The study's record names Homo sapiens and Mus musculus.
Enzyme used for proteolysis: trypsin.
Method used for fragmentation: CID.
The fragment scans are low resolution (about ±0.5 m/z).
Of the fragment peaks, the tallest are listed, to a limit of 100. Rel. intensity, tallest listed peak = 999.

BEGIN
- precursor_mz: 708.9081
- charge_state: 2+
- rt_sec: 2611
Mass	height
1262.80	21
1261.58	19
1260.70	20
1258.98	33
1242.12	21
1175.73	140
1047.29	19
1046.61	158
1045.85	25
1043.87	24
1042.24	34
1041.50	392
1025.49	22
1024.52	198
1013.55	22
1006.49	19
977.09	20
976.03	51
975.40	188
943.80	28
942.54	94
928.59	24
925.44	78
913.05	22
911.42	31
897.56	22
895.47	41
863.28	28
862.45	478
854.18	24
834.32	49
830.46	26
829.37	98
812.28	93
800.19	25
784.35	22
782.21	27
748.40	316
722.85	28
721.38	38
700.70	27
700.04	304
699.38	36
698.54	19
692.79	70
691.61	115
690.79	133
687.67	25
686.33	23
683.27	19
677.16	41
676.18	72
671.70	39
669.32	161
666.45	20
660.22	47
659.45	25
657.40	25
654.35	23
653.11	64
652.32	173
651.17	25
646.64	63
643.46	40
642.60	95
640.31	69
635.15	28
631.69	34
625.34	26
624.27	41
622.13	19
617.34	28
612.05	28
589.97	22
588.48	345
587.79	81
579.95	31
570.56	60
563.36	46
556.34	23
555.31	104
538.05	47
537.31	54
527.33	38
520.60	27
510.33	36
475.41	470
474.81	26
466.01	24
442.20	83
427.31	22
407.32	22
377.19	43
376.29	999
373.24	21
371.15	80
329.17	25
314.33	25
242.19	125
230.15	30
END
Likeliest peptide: IQEALNC[+57.0215]LVK[+229.1629]
Estimated confidence: very strong
Modified residues: carbamidomethylation on C7 and a TMT 6/10/11-plex tag on K10 | Calculated monoisotopic mass: 1415.8009 Da | Matched intensity: 68%
Peaks accounted for: {"y1": 376.29, "y2": 475.41, "y4": 748.40, "y5": 862.45, "y6": 975.40, "y7": 1046.61, "y8": 1175.73, "b2": 242.19, "b3": 371.15, "b4": 442.20, "b5": 555.31, "b6": 669.32, "b7": 829.37, "b8": 942.54, "b9": 1041.50, "b5-H2O": 537.31, "b7-NH3": 812.28, "b8-NH3": 925.44, "b9-NH3": 1024.52, "a5": 527.33, "a9": 1013.55, "y3 or y8 2+": 588.48, "b6-NH3 or y9 2+": 652.32, "parent-H2O 2+": 700.04, "y1 iso1": 377.19, "b5 iso1": 556.34, "b7 iso1": 830.46, "y5 iso1": 863.28, "b9-NH3 iso1": 1025.49}